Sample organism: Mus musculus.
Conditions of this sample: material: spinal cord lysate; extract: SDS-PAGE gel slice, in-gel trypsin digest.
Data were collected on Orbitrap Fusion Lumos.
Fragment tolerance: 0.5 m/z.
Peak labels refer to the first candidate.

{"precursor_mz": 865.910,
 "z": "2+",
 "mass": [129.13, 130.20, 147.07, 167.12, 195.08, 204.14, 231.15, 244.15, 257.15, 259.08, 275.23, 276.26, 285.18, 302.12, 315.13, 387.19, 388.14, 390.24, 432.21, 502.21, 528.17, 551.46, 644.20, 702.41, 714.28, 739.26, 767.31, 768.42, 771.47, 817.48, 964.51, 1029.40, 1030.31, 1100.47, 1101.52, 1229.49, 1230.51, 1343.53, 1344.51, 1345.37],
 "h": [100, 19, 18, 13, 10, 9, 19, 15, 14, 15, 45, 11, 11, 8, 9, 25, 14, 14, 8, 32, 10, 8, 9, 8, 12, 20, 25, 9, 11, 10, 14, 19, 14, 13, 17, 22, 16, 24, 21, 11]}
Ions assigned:
147.07  y1 +K
275.23  y2 +K
702.41  y6
817.48  y7 +D
964.51  y8 +F
1101.52  y9 +H
551.46  y9++
259.08  b2 +(-17.03)-QF
387.19  b3 +Q
502.21  b4 +D
767.31  b7 +AGH
1029.40  b9 +FD
1100.47  b10 +A
1229.49  b11 +E
1343.53  b12 +N
129.13  y1-H2O
257.15  y2-H2O
231.15  a2
768.42  b7 isotope
1030.31  b9 isotope
1230.51  b11 isotope
1344.51  b12 isotope
Sequence: (-17.03)-QFQDAGHFDAENIKK
Conf.: 0.99
Chemical formula: C77H111N21O25 | Monoisotopic mass: 1729.8060 Da | Intensity explained: 69% | Cleavages seen: 12 of 14 | Organism: Mus musculus | Measured neutral mass: 1729.805 Da | Order not shown by the fragments: Q1-F2, A5-G6